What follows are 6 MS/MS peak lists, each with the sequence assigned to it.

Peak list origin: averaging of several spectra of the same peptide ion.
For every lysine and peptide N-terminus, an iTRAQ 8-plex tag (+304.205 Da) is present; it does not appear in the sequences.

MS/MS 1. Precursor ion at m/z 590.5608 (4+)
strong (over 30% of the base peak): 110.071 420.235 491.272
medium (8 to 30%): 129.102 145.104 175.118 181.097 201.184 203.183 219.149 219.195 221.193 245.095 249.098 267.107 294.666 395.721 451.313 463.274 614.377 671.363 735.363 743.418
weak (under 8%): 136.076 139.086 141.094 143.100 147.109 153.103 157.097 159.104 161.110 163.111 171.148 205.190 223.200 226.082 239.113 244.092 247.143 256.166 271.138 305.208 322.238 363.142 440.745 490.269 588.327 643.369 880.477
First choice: DAPM[Oxidation]FVVGVNEHEYK
Est. probability: 0.99
Other contenders: nothing close
Fragment assignments:
ion	m/z
y1	451.313
y2	614.377
y3	743.418
y4	880.477
y4++	440.745
b1	420.235
b2	491.272
b3	588.327
b4	735.363
b4-CH4SO	671.363
a2	463.274
VG-CO internal	129.102
VG internal	157.097
FV-CO internal	219.149
NE-H2O internal	226.082
EH-CO internal	239.113
NE internal	244.092
PM[Oxidation] internal	245.095
FV internal	247.143
EH-H2O internal	249.098
VVG internal	256.166
EH internal	267.107
GVN internal	271.138
immonium H	110.071
immonium Y	136.076
tag ion	305.208

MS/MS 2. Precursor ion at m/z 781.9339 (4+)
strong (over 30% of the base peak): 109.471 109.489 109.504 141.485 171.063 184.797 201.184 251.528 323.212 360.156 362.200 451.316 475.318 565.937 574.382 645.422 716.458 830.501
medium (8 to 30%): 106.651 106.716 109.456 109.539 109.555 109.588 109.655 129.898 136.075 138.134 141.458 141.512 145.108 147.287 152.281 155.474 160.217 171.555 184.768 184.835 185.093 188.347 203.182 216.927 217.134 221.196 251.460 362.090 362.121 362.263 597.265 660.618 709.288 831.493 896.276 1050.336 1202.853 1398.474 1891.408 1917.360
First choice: GLVAANVIPSPFDYADVVTTTTHK
Est. probability: 0.90
Other contenders: nothing close
Fragment assignments:
ion	m/z
y1	451.316
b2	475.318
b3	574.382
b4	645.422
b5	716.458
b6	830.501
PFD internal	360.156
PFDYAD internal	709.288
immonium Y	136.075
b6 M+1	831.493

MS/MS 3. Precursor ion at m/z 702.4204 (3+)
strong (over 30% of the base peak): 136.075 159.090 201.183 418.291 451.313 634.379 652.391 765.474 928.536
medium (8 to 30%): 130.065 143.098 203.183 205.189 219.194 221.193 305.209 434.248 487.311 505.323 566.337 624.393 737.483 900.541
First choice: LSFLYLITGNLDK
Est. probability: 0.99
Other contenders: nothing close
Fragment assignments:
ion	m/z
y1	451.313
y2	566.337
b1	418.291
b2	505.323
b3	652.391
b4	765.474
b5	928.536
b2-H2O	487.311
b3-H2O	634.379
a3	624.393
a4	737.483
a5	900.541
immonium Y	136.075
tag ion	305.209

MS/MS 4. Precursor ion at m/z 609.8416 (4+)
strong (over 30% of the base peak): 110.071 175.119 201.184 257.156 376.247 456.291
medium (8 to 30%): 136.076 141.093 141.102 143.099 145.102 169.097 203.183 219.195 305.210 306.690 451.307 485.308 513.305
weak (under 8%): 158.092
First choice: AHVIVMGATNRPNSIDPALR
Est. probability: 0.90
Other contenders: nothing close
Fragment assignments:
ion	m/z
y1	175.119
y4	456.291
b1	376.247
b2	513.305
b2++	257.156
b3++	306.690
y1-NH3	158.092
a2	485.308
PA-CO internal	141.102
PA internal	169.097
immonium H	110.071
tag ion	305.210

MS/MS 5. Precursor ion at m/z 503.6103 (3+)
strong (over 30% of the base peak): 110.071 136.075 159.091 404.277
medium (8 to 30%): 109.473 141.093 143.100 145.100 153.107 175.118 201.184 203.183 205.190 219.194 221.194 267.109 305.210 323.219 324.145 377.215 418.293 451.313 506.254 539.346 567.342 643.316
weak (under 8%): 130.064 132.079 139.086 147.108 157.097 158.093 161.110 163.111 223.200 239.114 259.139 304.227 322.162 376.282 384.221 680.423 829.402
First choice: VYLWHETTR
Est. probability: 0.99
Other contenders: nothing close
Fragment assignments:
ion	m/z
y1	175.118
y3	377.215
y4	506.254
y5	643.316
y5++	322.162
y6	829.402
b1	404.277
b2	567.342
b3	680.423
y1-NH3	158.093
y2-NH3	259.139
a1	376.282
a2	539.346
HE-CO internal	239.114
HE internal	267.109
WH internal	324.145
immonium H	110.071
immonium Y	136.075
immonium W	159.091
tag ion	305.210

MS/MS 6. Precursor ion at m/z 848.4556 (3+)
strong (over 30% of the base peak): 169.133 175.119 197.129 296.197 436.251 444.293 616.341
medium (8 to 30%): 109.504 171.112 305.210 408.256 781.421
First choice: MPTFFETFPVVLVDGDGIVR
Est. probability: 0.90
Other contenders: nothing close
Fragment assignments:
ion	m/z
y1	175.119
y4	444.293
y6	616.341
b1	436.251
b4	781.421
a1	408.256
PV-CO internal	169.133
GI internal	171.112
PV internal	197.129
PVV internal	296.197
tag ion	305.210

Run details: Source organism: Arabidopsis thaliana. How were the ions fragmented? By HCD.